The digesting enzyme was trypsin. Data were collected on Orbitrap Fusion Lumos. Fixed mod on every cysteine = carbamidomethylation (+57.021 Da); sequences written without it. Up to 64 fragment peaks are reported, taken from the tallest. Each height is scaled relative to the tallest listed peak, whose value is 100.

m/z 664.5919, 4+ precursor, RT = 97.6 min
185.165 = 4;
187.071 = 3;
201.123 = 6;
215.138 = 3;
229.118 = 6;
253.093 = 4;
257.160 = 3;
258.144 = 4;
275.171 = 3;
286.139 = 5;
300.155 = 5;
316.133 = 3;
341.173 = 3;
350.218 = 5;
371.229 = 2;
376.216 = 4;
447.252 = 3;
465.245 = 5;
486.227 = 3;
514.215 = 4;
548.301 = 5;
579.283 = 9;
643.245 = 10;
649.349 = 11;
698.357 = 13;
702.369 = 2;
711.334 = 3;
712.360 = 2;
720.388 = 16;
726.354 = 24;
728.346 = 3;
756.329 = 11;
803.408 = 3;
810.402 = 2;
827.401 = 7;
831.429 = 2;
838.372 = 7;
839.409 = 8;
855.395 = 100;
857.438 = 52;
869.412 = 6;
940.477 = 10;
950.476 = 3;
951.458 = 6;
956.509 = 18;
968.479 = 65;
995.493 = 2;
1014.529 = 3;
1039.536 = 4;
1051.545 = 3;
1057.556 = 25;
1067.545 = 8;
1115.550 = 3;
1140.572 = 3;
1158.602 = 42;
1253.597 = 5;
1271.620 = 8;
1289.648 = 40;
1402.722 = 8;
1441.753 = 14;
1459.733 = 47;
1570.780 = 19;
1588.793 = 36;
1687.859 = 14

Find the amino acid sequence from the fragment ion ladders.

Neutral mass 2654.338 Da (precursor m/z 664.5919, 4+).

With water plus a proton (19.018) as the starting point, the y ladder from the C-terminus reads:
y2 275.171: +256.153 = possibly K + Q
y3 376.216: +101.045 = T
y4 447.252: +71.036 = A
y5 548.301: +101.049 = T
y6 649.349: +101.048 = T
y7 720.388: +71.039 = A
y8 857.438: +137.050 = H
y9 956.509: +99.071 = V
y10 1057.556: +101.047 = T
y11 1158.602: +101.046 = T
y12 1289.648: +131.046 = M
y13 1402.722: +113.074 = L/I
y14 1459.733: +57.011 = G
y15 1588.793: +129.060 = E
y16 1687.859: +99.066 = V
Step from the final y ion to the whole peptide (MH+): 967.49 = an unassigned stretch

b series from the N-terminal end, starting value H+ (1.007):
b(n) 350.218: +349.211 = an unassigned stretch
b(n) 465.245: +115.027 = D
b(n) 579.283: +114.038 = N
b(n) 726.354: +147.071 = F
b(n) 855.395: +129.041 = E
b(n) 968.479: +113.084 = L/I
b(n) 1067.545: +99.066 = V
b(n) 1253.597: +186.052 = possibly A + D, or E + G

Together the steps give {349.211}DNFELVEGLMTTVHATTAT{256.153}, with each open stretch written as its mass. Read L as L or I.

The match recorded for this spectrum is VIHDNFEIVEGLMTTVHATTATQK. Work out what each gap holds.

Gap 349.211 -> VIH (349.211)
Gap 256.153 -> QK (256.154)
The whole peptide comes to 2654.337 Da, against 2654.338 measured.

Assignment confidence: very strong
Fragment assignments: 855.395 (b7); 968.479 (b8); 857.438 (y8); 1459.733 (y14); 1158.602 (y11); 1289.648 (y12); 1588.793 (y15); 1057.556 (y10); 726.354 (b6); 1570.780 (y15-18); 956.509 (y9); 720.388 (y7); 1687.859 (y16); 1441.753 (y14-18); 698.357 (a6); 649.349 (y6); 940.477 (a8); 579.283 (b5); 1067.545 (b9); 1402.722 (y13); 1271.620 (y12-18); 827.401 (a7); 838.372 (b7-17); 951.458 (b8-17); 201.123 (internal-TV); 229.118 (internal-VE); 1253.597 (b11); 350.218 (b3); 286.139 (internal-VEG); 300.155 (internal-EGL); 465.245 (b4); 548.301 (y5); 185.165 (a2); 258.144 (y2-17); 1039.536 (y10-18); 376.216 (y3); 253.093 (internal-HD); 187.071 (internal-EG); 950.476 (b8-18); 275.171 (y2); 257.160 (y2-18); 447.252 (y4); 1140.572 (b21^2+); 702.369 (y7-18); 995.493 (b18-17^2+)